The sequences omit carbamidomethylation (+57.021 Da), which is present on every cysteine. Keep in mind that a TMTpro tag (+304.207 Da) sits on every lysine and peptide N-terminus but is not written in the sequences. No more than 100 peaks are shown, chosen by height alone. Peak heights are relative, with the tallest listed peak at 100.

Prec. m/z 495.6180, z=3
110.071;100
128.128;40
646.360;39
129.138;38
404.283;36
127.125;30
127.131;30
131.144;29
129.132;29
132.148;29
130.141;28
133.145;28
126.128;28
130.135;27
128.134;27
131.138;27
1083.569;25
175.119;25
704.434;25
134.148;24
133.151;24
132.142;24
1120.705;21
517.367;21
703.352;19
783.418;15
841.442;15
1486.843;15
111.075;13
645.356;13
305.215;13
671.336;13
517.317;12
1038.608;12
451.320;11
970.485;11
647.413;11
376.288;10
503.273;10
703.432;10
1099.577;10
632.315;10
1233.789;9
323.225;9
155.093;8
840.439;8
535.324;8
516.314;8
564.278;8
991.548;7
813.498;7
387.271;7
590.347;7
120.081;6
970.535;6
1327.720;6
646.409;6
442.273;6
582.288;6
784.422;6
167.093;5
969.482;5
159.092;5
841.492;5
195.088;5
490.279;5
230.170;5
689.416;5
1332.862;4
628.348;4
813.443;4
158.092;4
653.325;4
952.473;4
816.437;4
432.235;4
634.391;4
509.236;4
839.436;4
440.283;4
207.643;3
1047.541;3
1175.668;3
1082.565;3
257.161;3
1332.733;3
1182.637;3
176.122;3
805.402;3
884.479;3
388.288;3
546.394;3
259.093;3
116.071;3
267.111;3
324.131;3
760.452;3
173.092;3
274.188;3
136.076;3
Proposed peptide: VLEGHEELVR
Probability: 99%
Molecular formula: C59[13C]7H110N16[15N]2O20
Calculated monoisotopic mass: 1483.8319 Da
Mass error: +0.2 ppm
Bonds covered: 9 of 9
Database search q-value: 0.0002
Precursor neutral mass: 1483.832 Da
Fragment matches: imm. H = 110.071 | imm. H isotope = 111.075 | reporter ion = 126.128 | reporter ion = 127.125 | reporter ion = 127.131 | reporter ion = 128.128 | reporter ion = 128.134 | reporter ion = 129.132 | reporter ion = 129.138 | reporter ion = 130.135 | reporter ion = 130.141 | reporter ion = 131.138 | reporter ion = 131.144 | reporter ion = 132.142 | reporter ion = 132.148 | reporter ion = 133.145 | reporter ion = 133.151 | reporter ion = 134.148 | y(1)-NH3 = 158.092 | y(1) = 175.119 | y(1) isotope = 176.122 | y(2)-NH3 = 257.161 | y(2) = 274.188 | intact tag = 305.215 | internal EGH = 324.131 | a(1) = 376.288 | y(3) = 387.271 | b(1) = 404.283 | internal HEEL = 509.236 | y(4) = 516.314 | b(2) = 517.367 | y(5) = 645.356 | b(3) = 646.409 | b(4) = 703.432 | y(7) = 839.436

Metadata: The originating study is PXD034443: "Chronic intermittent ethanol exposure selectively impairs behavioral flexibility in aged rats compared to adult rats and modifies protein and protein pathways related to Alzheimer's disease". The sample is from Rattus norvegicus. Recorded for this sample: material: hippocampus; time: young adult (8 weeks old at start); tmt mix: ethanol gavage and water gavage rats; fraction: 16. The proteins had been digested by trypsin. The measurements were made on Q Exactive HF.